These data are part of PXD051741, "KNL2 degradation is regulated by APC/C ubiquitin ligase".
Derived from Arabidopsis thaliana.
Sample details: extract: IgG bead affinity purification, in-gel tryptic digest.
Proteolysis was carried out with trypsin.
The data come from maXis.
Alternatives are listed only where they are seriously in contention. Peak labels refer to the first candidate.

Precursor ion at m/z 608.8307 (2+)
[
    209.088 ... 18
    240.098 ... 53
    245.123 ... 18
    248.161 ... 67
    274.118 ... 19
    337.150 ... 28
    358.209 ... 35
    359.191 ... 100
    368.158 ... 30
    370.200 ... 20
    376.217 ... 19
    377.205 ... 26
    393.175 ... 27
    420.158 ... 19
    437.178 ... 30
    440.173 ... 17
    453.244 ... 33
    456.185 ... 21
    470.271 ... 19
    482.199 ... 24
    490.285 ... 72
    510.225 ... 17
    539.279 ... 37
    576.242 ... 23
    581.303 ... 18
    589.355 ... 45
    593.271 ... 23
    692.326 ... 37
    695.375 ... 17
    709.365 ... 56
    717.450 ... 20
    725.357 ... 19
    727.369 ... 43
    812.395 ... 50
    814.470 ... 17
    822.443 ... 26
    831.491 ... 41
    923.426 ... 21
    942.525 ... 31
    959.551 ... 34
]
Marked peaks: y2 (248.161), y3 (377.205), y4 (490.285), y5 (589.355), y6 (717.450), y7 (831.491), y8 (959.551), b6 (727.369), y3-H2O (359.191), y7-NH3 (814.470), y8-NH3 (942.525), b2-H2O (240.098), b3-H2O (368.158), b4-H2O (482.199), b6-H2O (709.365), b7-H2O (822.443), int. QNKV (470.271)
Peptide call: EQQNKVLETK (firm, 99%)
Formula: C51H89N15O19
Theoretical neutral mass: 1215.6459 Da
Mass error: +0.8 ppm
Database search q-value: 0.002
Precursor neutral mass: 1215.647 Da
Peptide ends: one end was not made by the enzyme
Residues the ladder does not order: E1-Q2, T9-K10